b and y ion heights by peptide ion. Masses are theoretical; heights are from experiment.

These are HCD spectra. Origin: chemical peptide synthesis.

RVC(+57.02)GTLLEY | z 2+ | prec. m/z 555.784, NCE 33
182.081;88.6 y1
287.642;2.5 b5^2
311.124;4.6 y2
424.208;2.0 y3
574.277;19.1 b5
687.361;100.0 b6
800.445;83.1 b7
929.487;75.8 b8

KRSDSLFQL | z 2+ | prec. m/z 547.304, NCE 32
132.102;13.0 y1
244.135;3.8 b4^2
260.160;20.8 y2
285.203;3.3 b2
287.651;0.9 b5^2
344.193;14.5 b6^2
407.229;4.5 y3
417.727;25.2 b7^2
481.756;31.4 b8^2
487.262;17.9 b4
574.294;15.0 b5
687.378;83.3 b6
722.372;2.9 y6
834.447;100.0 b7
962.505;15.0 b8
965.505;1.3 y8

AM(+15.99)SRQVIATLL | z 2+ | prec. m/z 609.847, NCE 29
132.102;11.2 y1
219.080;3.6 b2
245.186;67.2 y2
345.174;21.1 b6^2
346.234;9.6 y3
401.716;55.1 b7^2
417.271;4.5 y4
437.234;43.4 b8^2
462.213;2.0 b4
487.758;55.2 b9^2
544.300;4.6 b10^2
590.271;3.3 b5
689.340;45.7 b6
802.424;55.3 b7
873.461;61.5 b8
974.509;100.0 b9
1000.615;4.3 y9
1087.593;16.4 b10

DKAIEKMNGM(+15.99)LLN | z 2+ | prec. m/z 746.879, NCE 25
133.061;14.1 y1
244.129;24.3 b2
246.145;21.4 y2
315.166;18.9 b3
359.229;8.0 y3
428.250;31.2 b4
506.264;1.8 y4
557.293;19.9 b5
563.286;3.1 y5
567.768;15.1 b10^2
624.310;56.6 b11^2
677.329;3.8 y6
680.852;100.0 b12^2
685.388;7.7 b6
689.365;13.7 y12^2
808.369;4.9 y7
816.428;7.9 b7
930.471;9.2 b8
936.464;10.3 y8
987.493;3.6 b9
1065.507;18.5 y9
1134.528;8.2 b10
1178.591;13.0 y10
1247.612;8.3 b11
1249.628;14.7 y11

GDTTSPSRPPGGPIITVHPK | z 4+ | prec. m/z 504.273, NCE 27
147.113;1.8 y1
173.056;14.3 b2
244.166;22.7 y2
274.103;9.7 b3
291.174;9.1 y5^2
347.716;13.5 y6^2
375.151;1.8 b4
381.224;10.9 y3
450.215;0.7 b9^2
452.784;8.8 y8^2
462.183;4.1 b5
480.293;15.1 y4
481.295;4.5 y9^2
518.303;100.0 y15^3
547.314;21.1 y16^3
555.762;4.2 b12^2
558.332;1.0 y11^2
581.341;79.3 y5
604.289;3.1 b13^2
606.859;5.0 y12^2
660.831;2.4 b14^2
684.909;2.9 y13^2
694.425;46.1 y6
728.425;21.9 y14^2
776.952;47.4 y15^2
807.509;6.8 y7
820.468;19.3 y16^2
870.991;1.3 y17^2
904.561;0.9 y8
1110.517;0.7 b12
1212.710;1.0 y12

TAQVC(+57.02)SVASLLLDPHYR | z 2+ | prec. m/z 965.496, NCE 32
173.092;7.2 b2
175.119;4.5 y1
301.151;22.7 b3
338.182;2.9 y2
400.219;6.6 b4
560.250;2.4 b5
572.294;100.0 y4
647.282;2.4 b6
687.321;10.0 y5
746.350;2.0 b7
800.405;9.3 y6
817.387;1.7 b8
904.419;1.5 b9
913.489;12.6 y7
1026.573;8.9 y8
1113.605;17.9 y9
1184.642;28.3 y10
1243.672;2.4 b12
1283.711;7.4 y11
1370.743;13.0 y12
1530.773;21.9 y13
1629.842;5.6 y14

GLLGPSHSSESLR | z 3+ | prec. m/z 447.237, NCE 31
171.113;28.4 b2
175.119;24.3 y1
284.197;2.1 b3
375.235;10.9 y3
408.204;63.6 y7^2
451.720;12.6 y8^2
500.246;36.0 y9^2
504.278;6.4 y4
528.757;100.0 y10^2
585.299;50.7 y11^2
591.310;32.7 y5
678.342;80.8 y6
815.401;26.5 y7
902.433;14.9 y8

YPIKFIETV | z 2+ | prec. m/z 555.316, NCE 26
118.086;26.3 y1
219.134;71.8 y2
261.123;19.9 b2
348.177;5.8 y3
374.207;6.4 b3
381.731;0.6 b6^2
425.258;0.7 y7^2
446.252;8.1 b7^2
461.261;1.2 y4
473.784;100.0 y8^2
496.776;28.0 b8^2
502.302;5.1 b4
608.329;1.7 y5
649.371;6.7 b5
736.424;18.5 y6
762.455;19.4 b6
849.508;31.1 y7
891.497;59.6 b7
946.561;26.2 y8
992.545;30.8 b8

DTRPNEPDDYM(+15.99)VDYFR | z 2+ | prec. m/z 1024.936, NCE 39
175.119;50.2 y1
217.082;7.0 b2
322.187;7.3 y2
373.183;25.8 b3
485.251;100.0 y3
584.279;4.2 b5
600.278;10.6 y4
602.249;2.5 b10^2
699.346;7.6 y5
713.321;21.1 b6
810.374;17.3 b7
925.401;47.1 b8
1009.445;2.7 y7
1040.428;46.0 b9
1203.491;7.1 b10

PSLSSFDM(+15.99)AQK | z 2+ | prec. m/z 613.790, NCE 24
147.113;24.9 y1
185.092;74.7 b2
275.171;9.0 y2
298.176;32.3 b3
346.208;4.5 y3
385.208;26.4 b4
472.240;10.6 b5
493.244;19.9 y4
521.747;9.2 y9^2
565.263;6.1 y10^2
608.271;22.6 y5
619.309;6.7 b6
734.336;14.7 b7
755.339;39.5 y6
842.371;57.0 y7
929.403;100.0 y8
952.408;5.8 b9
1042.487;69.9 y9
1080.467;4.7 b10
1129.519;59.3 y10

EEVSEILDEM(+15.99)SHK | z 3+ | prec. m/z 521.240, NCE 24
147.113;1.8 y1
259.092;4.6 b2
284.172;0.6 y2
324.145;1.1 y5^2
358.161;0.9 b3
371.204;0.6 y3
381.658;2.9 y6^2
438.200;9.8 y7^2
494.742;18.1 y8^2
518.239;0.8 y4
559.263;17.8 y9^2
574.235;0.7 b5
602.779;100.0 y10^2
647.282;2.5 y5
652.314;35.0 y11^2
687.320;0.8 b6
716.835;1.7 y12^2
762.309;9.2 y6
875.393;7.8 y7
988.477;2.2 y8
1117.519;0.2 y9
1204.551;0.3 y10

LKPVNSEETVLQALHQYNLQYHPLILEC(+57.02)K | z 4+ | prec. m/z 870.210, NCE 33
147.113;17.3 y1
242.186;42.5 b2
307.143;62.9 y2
436.186;15.2 y3
436.749;11.2 y7^2
505.279;9.4 y8^2
549.270;30.9 y4
586.810;2.1 y9^2
650.840;4.2 y10^2
652.665;11.3 y15^3
662.354;13.6 y5
705.385;2.1 b13^2
707.382;3.2 y11^2
764.403;5.5 y12^2
775.438;7.5 y6
794.419;8.1 y19^3
845.935;10.5 y13^2
861.125;4.3 y21^3
872.491;100.0 y7
894.486;3.0 b16^2
897.468;7.0 b8
904.139;5.6 y22^3
909.964;11.3 y14^2
947.153;5.0 y23^3
976.164;6.7 y24^3
977.191;4.6 b25^3
978.493;34.8 y15^2
1009.550;23.6 y8
1014.178;16.2 y25^3
1033.039;7.4 b18^2
1035.036;7.7 y16^2
1070.554;16.7 y17^2
1079.552;58.3 y27^3
1089.581;3.7 b19^2
1097.584;10.7 b10
1134.583;10.6 y18^2
1153.611;5.0 b20^2
1172.613;12.5 y9
1191.125;17.6 y19^2
1240.660;6.1 y20^2
1291.183;7.3 y21^2
1300.672;4.9 y10
1303.672;4.0 b22^2
1355.705;6.8 y22^2
1463.742;3.4 y24^2
1520.763;8.5 y25^2
1690.862;3.4 y13